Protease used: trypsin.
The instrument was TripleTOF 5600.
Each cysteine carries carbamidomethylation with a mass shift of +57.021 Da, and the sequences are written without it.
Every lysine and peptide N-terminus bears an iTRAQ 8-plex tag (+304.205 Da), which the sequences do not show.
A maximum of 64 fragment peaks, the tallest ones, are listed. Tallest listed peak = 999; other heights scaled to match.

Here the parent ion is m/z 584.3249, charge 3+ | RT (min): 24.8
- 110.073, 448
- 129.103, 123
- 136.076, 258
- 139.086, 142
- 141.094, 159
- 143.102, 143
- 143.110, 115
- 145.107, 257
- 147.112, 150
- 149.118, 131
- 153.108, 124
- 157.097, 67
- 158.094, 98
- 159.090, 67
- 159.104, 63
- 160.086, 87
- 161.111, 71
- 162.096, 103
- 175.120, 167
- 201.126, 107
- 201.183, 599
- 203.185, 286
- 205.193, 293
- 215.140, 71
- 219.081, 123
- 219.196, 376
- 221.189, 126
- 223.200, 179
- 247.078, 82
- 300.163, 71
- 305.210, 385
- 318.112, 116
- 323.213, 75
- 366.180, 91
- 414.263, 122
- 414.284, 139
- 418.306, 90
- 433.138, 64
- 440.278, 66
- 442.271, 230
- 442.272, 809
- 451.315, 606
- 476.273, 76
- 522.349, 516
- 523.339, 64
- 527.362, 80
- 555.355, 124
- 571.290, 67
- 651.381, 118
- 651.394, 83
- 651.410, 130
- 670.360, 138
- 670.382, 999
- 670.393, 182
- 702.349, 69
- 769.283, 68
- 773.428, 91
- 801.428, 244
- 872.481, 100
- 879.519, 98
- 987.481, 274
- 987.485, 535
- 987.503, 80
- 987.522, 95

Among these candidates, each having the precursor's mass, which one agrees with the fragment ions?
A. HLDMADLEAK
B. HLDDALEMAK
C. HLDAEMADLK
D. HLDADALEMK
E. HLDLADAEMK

Candidate A, HLDMADLEAK.

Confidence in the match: secure
Peak identities:
670.38,b3
442.27,b1
451.32,y1
987.49,b6
522.35,y2
110.07,imm(H)
305.21,tag ion
801.43,b4
414.28,a1
555.36,b2
318.11,internal DMA
879.52,y5
773.43,a4
651.39,y3
527.36,a2
433.14,internal DMAD